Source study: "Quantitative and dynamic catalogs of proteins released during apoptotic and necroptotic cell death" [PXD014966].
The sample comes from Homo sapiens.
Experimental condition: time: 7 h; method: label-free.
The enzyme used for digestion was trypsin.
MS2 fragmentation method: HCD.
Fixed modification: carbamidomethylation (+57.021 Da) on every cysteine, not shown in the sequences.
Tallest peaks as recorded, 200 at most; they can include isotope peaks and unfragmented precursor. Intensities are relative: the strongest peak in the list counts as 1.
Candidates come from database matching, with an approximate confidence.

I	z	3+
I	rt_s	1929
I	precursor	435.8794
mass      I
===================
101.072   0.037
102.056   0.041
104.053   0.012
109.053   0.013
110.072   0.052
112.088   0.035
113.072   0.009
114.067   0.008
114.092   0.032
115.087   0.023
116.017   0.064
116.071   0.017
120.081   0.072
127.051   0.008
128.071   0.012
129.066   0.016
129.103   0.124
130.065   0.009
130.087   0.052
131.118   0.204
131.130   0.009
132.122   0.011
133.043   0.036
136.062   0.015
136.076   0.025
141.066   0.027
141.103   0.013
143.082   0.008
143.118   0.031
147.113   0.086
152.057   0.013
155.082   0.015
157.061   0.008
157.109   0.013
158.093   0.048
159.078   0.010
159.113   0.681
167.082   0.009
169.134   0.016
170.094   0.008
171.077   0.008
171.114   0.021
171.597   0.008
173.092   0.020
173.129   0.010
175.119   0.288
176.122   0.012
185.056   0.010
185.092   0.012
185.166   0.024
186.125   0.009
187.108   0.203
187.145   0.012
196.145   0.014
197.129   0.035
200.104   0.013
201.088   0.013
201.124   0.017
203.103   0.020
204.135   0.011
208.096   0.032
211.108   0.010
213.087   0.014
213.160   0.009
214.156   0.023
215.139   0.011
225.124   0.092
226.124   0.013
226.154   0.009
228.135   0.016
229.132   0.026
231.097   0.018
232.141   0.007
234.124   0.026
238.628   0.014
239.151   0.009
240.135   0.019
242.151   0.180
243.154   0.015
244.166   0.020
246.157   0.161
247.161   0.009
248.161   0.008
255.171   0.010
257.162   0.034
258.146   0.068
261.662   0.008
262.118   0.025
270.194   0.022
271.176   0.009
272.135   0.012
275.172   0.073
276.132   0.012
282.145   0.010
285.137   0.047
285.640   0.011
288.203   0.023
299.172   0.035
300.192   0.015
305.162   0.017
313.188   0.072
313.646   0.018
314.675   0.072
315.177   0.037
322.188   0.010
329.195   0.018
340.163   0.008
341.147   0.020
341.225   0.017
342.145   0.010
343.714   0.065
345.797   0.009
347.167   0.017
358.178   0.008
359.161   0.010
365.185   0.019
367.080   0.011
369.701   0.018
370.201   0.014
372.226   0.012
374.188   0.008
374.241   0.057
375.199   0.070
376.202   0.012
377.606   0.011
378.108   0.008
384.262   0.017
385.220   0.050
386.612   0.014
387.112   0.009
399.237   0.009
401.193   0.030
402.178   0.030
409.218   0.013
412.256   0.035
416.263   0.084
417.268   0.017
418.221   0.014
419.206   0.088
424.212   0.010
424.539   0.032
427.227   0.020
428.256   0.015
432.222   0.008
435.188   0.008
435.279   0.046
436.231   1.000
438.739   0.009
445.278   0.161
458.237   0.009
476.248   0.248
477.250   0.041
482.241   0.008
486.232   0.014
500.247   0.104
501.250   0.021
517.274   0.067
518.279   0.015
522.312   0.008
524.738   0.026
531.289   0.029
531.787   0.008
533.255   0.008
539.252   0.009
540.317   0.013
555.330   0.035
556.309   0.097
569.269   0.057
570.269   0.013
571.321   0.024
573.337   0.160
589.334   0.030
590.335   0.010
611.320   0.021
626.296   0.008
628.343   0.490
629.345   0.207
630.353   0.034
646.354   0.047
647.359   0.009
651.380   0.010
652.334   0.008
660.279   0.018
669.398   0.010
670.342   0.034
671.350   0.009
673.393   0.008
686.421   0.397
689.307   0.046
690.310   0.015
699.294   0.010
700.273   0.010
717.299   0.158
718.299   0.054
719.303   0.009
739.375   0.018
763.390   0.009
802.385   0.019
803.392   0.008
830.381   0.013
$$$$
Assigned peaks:
- 175.119: y1
- 246.157: y2
- 375.199: y3
- 476.248: y4
- 238.628: y4^2
- 589.334: y5
- 646.354: y6
- 270.194: b2
- 385.220: b3
- 500.247: b4
- 660.279: b5
- 717.299: b6
- 830.381: b7
- 157.109: y1-H2O
- 158.093: y1-NH3
- 229.132: y2-NH3
- 458.237: y4-H2O
- 571.321: y5-H2O
- 628.343: y6-H2O
- 314.675: y6-H2O^2
- 482.241: b4-H2O
- 699.294: b6-H2O
- 700.273: b6-NH3
- 689.307: a6
- 802.385: a7
- 102.056: imm E
- 112.088: imm R-NH3
- 133.043: imm C(cam)
- 176.122: y1+i
- 247.161: y2+i
- 315.177: y6-H2O^2+i
- 376.202: y3+i
- 477.250: y4+i
- 501.250: b4+i
- 590.335: y5+i
- 629.345: y6-H2O+i
- 630.353: y6-H2O+2i
- 647.359: y6+i
- 690.310: a6+i
- 718.299: b6+i
- 719.303: b6+2i
- 803.392: a7+i
Possible peptides:
1. RLDDCGLTEAR | firm, 99%
PTMs: only the fixed ones; Formula: C51H88N18O20S; Explained intensity: 29%; Backbone bonds with an ion: 9 of 10; From protein: Ribonuclease inhibitor (RNH1, P13489); Residues: 34-44; Residues the ladder does not order: R1-L2